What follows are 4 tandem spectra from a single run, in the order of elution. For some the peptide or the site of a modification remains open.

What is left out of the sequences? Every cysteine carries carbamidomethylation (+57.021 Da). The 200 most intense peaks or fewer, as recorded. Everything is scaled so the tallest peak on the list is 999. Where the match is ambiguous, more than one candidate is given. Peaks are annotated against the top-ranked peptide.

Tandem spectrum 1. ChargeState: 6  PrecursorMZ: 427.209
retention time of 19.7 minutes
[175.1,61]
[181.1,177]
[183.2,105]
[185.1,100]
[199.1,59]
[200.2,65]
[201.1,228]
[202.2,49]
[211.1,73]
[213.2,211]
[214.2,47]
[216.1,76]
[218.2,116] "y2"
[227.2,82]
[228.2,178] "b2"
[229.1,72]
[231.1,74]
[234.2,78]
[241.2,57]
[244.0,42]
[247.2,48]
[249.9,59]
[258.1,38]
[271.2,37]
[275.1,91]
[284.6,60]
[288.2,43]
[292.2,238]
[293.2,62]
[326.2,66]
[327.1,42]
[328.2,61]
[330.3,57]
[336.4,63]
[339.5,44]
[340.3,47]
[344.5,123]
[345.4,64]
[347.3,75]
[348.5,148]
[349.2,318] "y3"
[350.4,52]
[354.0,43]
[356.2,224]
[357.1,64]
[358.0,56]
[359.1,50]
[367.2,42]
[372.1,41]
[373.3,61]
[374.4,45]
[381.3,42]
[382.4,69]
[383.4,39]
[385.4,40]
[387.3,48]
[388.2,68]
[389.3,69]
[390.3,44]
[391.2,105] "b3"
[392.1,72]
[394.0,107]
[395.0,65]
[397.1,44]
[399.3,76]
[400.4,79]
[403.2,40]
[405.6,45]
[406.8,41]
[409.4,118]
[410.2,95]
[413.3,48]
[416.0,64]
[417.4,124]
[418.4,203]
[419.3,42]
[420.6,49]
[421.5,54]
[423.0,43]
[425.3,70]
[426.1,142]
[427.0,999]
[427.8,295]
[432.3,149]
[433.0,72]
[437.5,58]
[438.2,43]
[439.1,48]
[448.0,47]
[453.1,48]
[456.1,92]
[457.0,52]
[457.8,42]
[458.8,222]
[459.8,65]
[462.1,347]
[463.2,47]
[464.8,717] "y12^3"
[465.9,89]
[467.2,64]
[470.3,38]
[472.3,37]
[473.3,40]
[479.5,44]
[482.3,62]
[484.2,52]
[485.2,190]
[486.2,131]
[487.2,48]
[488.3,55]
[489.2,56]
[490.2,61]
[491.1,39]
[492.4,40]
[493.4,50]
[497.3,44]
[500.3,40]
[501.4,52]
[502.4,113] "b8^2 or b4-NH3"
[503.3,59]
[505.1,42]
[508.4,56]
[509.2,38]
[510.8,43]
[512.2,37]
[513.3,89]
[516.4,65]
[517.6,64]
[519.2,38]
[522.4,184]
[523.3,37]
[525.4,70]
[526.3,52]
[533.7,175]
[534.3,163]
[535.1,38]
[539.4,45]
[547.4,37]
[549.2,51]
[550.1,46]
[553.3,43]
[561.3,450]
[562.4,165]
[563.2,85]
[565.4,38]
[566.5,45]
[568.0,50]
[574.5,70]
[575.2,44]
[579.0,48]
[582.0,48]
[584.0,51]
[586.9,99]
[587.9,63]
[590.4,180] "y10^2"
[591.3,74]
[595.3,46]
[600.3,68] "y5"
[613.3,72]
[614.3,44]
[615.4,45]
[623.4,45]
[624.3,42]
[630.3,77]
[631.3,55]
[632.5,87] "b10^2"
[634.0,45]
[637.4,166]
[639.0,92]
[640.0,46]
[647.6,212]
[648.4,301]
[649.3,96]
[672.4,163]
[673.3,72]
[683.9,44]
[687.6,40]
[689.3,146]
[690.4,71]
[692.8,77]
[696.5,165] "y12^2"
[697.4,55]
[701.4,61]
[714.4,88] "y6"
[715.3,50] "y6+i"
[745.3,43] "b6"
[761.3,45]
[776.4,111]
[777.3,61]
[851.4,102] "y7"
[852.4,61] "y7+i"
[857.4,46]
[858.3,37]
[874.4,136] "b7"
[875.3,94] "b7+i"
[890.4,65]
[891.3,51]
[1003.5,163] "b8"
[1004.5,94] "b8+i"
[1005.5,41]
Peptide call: LNYKPEEEYPDLSKHNNHMAK isolated at M+1
Confidence in the match: confident
Mods: none; Elemental formula: C112H169N31O36S; Bonds covered: 13 of 20; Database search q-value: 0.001

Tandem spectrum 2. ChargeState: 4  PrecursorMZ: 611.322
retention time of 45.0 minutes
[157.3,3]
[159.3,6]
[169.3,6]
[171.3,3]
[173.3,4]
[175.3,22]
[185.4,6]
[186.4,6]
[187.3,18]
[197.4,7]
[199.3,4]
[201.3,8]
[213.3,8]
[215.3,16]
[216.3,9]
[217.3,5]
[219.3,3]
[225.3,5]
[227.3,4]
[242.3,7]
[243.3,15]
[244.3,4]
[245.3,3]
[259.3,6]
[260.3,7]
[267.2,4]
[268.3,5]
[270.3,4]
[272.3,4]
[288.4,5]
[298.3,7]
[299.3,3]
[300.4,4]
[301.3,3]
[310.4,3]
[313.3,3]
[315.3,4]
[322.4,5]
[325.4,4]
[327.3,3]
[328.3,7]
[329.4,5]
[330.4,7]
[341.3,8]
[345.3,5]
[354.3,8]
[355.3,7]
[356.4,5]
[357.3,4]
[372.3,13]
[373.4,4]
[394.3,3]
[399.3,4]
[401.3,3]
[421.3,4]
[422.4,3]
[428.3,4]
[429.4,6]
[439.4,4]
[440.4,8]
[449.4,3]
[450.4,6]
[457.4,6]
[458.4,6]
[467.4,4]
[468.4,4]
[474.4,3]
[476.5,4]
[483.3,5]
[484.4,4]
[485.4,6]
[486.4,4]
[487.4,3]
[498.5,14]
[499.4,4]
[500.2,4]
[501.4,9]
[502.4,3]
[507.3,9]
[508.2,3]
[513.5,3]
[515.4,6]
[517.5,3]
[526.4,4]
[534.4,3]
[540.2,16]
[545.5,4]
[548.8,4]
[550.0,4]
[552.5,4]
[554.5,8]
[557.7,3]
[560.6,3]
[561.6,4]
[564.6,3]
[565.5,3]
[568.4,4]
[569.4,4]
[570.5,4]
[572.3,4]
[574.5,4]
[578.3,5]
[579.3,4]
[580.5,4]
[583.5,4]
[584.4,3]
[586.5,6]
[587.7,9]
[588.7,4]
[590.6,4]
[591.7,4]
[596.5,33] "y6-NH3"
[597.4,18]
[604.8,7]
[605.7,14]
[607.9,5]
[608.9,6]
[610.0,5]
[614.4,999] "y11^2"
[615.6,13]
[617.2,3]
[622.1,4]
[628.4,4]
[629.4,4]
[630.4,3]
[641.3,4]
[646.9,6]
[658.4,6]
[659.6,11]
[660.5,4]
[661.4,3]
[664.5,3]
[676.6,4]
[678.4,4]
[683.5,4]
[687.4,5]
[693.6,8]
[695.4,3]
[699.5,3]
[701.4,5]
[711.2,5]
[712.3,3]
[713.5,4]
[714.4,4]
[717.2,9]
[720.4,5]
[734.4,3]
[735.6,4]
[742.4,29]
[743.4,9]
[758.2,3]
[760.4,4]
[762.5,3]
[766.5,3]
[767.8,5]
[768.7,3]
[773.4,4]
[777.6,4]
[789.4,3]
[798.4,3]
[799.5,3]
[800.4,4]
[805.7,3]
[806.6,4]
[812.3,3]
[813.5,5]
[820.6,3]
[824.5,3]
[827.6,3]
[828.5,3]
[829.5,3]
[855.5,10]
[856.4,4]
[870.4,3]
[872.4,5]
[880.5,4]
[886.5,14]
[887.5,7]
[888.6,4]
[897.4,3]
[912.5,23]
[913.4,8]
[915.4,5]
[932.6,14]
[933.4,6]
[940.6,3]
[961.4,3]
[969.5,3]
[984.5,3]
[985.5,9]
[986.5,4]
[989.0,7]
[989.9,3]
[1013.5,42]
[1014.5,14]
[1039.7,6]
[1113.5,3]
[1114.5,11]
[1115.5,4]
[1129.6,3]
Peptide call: GEMM[Oxidation]DLQHGSLFLRTPKIVS[Dehydrated]GK
Confidence in the match: unlikely
Alternative assignments: GEM[Oxidation]MDLQHGSLFLRTPKIVS[Dehydrated]GK (unlikely)

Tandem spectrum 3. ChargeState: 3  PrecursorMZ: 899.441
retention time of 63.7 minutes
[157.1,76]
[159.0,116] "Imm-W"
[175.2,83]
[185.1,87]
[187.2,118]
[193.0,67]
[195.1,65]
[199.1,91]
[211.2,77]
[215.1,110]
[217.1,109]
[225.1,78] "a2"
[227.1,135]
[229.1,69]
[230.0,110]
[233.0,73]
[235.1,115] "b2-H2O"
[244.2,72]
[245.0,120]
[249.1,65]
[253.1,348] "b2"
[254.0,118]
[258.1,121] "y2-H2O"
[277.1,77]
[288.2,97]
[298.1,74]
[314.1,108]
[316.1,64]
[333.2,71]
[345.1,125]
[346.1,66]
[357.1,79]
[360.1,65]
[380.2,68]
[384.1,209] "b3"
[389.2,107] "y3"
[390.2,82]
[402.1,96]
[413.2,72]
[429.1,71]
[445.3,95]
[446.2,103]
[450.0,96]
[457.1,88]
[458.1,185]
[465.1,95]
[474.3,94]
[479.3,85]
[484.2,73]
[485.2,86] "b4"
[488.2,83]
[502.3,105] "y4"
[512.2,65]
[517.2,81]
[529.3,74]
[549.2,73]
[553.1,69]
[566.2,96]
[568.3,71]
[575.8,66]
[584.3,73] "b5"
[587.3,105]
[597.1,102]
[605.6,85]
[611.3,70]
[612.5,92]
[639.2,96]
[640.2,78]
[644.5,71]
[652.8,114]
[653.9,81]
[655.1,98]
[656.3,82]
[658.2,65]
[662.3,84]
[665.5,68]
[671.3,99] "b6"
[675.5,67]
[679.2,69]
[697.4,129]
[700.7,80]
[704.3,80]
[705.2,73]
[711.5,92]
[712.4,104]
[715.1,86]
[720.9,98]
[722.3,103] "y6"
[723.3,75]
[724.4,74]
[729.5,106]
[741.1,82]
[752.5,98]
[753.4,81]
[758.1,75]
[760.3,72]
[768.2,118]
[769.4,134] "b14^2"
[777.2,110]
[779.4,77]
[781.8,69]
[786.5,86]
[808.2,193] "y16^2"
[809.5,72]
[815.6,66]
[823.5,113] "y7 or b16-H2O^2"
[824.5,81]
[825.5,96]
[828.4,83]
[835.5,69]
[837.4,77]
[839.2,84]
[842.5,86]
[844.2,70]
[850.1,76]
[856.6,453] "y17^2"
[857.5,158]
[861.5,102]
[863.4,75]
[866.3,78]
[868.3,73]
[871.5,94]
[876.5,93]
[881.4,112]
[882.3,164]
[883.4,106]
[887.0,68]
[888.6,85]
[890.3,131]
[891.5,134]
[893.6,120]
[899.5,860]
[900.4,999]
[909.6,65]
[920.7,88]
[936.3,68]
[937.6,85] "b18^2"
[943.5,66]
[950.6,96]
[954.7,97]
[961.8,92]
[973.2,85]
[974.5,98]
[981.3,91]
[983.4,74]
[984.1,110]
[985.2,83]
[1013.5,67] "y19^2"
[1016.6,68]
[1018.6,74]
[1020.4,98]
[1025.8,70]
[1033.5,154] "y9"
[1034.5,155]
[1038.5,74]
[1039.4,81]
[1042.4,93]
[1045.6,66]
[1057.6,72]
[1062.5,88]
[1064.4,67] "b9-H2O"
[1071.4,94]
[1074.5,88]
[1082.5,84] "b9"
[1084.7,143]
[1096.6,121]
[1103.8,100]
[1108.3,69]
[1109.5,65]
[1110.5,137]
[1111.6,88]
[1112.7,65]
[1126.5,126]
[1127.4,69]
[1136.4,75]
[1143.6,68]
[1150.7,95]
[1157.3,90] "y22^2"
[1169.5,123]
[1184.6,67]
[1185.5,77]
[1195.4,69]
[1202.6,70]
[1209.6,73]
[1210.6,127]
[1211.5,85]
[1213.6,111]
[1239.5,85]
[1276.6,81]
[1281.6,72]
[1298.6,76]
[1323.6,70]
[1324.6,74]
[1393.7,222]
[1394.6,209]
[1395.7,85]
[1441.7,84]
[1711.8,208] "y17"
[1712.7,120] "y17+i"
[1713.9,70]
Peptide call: DHMTVSWKPPADDGGS[Dehydrated]PITGYLLEK
Confidence in the match: unlikely
Alternative assignments: DHMTVSWKPPADD[Dehydrated]GGSPITGYLLEK (unlikely); DHMTVSWKPPAD[Dehydrated]DGGSPITGYLLEK (unlikely)

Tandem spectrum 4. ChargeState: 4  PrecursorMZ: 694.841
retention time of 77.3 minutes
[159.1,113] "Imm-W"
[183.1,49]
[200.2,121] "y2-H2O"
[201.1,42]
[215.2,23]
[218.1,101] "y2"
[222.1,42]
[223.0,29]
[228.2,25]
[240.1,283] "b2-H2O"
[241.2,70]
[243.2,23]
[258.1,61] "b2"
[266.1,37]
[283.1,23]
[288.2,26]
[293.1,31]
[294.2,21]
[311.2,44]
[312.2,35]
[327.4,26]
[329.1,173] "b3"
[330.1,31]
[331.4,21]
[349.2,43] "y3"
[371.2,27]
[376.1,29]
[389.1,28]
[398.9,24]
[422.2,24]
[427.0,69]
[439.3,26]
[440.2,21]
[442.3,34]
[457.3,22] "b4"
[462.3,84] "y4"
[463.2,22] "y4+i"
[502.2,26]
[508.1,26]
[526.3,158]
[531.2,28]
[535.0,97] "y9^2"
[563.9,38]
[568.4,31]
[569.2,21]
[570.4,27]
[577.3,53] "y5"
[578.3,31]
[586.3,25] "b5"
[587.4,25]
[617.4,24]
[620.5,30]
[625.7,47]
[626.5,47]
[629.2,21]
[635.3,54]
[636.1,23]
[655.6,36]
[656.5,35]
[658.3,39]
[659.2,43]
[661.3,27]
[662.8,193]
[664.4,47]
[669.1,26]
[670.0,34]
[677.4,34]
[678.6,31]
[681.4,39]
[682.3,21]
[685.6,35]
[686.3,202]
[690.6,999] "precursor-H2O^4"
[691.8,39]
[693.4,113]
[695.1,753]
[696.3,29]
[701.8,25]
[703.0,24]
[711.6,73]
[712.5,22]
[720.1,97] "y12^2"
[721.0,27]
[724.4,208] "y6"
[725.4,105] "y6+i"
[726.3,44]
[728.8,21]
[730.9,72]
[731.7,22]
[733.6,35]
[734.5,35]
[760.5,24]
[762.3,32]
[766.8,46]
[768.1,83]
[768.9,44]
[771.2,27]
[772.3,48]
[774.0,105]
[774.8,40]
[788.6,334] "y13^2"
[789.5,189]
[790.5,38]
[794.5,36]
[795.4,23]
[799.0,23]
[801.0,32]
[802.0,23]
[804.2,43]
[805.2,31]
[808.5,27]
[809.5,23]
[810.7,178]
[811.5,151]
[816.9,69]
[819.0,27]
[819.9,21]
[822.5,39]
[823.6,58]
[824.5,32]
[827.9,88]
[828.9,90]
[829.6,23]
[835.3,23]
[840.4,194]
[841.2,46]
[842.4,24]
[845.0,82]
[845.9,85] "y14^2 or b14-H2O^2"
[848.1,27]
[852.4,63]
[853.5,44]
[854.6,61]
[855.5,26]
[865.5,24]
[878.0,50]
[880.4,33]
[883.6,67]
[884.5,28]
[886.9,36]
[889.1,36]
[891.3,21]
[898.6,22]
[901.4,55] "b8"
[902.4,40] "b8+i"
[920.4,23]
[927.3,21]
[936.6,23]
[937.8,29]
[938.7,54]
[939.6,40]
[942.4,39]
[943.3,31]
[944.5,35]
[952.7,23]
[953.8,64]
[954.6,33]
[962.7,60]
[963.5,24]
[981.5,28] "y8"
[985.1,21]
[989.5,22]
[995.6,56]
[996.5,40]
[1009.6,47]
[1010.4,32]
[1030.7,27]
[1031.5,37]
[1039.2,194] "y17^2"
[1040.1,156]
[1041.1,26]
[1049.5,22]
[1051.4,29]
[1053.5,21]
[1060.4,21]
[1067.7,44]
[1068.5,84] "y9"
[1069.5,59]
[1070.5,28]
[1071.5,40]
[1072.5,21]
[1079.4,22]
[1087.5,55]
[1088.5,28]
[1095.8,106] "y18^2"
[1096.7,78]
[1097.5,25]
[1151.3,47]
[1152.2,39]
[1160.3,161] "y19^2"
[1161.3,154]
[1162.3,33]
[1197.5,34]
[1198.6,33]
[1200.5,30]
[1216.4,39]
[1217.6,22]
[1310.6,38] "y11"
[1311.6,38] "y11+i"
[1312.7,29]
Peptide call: EKAQELSDWIHQ[Deamidated]LESEKFDLMAK
Confidence in the match: likely
Alternative assignments: EKAQELSDWIHQLESEKFDLMAK isolated at M+1 (unlikely)

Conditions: Organism: Homo sapiens. Experimental condition: material: skeletal muscle biopsy; clinical group: healthy (no neuromuscular disorder); extract: whole tissue protein lysate, tryptic digest. Cleaved with trypsin. Instrument: Orbitrap Fusion Lumos (fragmentation by HCD). Expect fragment mass errors of up to 0.5 m/z.